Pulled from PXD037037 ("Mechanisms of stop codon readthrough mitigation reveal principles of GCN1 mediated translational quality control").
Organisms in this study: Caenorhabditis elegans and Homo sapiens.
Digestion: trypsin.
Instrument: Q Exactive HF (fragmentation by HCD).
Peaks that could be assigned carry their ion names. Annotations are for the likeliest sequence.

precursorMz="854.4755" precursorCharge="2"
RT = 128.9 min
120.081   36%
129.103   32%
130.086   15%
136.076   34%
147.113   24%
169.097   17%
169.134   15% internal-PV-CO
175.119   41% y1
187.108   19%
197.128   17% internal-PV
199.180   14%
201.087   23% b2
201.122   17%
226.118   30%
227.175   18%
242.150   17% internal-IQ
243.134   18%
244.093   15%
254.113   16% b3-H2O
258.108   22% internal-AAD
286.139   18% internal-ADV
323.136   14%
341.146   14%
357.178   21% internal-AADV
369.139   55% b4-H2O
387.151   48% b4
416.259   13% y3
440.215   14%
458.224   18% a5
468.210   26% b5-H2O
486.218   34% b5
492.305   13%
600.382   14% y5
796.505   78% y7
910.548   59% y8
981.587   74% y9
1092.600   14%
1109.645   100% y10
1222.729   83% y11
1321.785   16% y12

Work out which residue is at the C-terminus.
Arginine, R.

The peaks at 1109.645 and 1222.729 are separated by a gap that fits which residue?
Gap: 113.084 | Match: leucine or isoleucine (L/I) | Residue mass: 113.084

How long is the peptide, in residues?
Residue count: 16.

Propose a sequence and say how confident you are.
EAADVIQANPVALQLR (confident)

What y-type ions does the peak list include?
y1, y3, y5, y7, y8, y9, y10, y11 and y12.

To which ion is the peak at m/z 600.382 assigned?
m/z 600.382 is identified as y5, representing the last 5 residues (ALQLR), charge 1+.

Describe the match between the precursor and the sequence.
We calculate m/z 854.4730, so the error is +2.9 ppm.

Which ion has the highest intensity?
The peak at m/z 1109.645 is y10: the last 10 residues (QANPVALQLR), charge 1+.